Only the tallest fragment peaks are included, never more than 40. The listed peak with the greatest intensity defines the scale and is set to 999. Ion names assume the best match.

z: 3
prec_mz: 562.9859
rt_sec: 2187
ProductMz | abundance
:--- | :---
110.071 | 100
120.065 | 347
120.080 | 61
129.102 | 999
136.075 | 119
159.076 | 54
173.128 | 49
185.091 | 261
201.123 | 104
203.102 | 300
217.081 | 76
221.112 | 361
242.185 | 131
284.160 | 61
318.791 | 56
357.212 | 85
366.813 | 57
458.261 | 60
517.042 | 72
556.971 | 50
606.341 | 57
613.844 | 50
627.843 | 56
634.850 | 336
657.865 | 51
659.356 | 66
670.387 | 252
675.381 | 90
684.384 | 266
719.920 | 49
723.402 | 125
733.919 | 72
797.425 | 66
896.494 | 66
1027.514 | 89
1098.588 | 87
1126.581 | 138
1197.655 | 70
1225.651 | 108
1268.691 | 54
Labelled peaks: y1 120.065, y2 221.112, b2 242.185, b3 357.212, b4 458.261, b11(2+) 606.341, b12 1268.691, b12(2+) 634.850, b13(2+) 684.384, b14(2+) 733.919, y2-H2O 203.102, y11-H2O 1098.588, internal VT-CO 173.128, internal VT 201.123, internal DT 217.081
Likeliest peptide: LKDTLTSRPAQGVVTT, 99%
Modifications: none | Chemical formula: C72H127N21O25 | Calculated mass: 1685.9312 Da | Mass error: +2.8 ppm | Intensity explained: 43% | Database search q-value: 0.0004 | From protein: Fibronectin (FN1, P02751) | Taxon: Homo sapiens | Order not shown by the fragments: L1-K2, L5-Q11

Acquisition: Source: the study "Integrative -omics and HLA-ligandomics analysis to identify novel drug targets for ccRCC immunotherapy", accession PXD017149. Biological source: Homo sapiens. Conditions of this sample: material: tumor tissue; clinical group: clear cell renal cell carcinoma; extract: HLA class II peptides (Tü39 and L243 immunoprecipitation). The peptides went into the measurement without being digested by a protease. Which instrument and fragmentation? LTQ Orbitrap and HCD.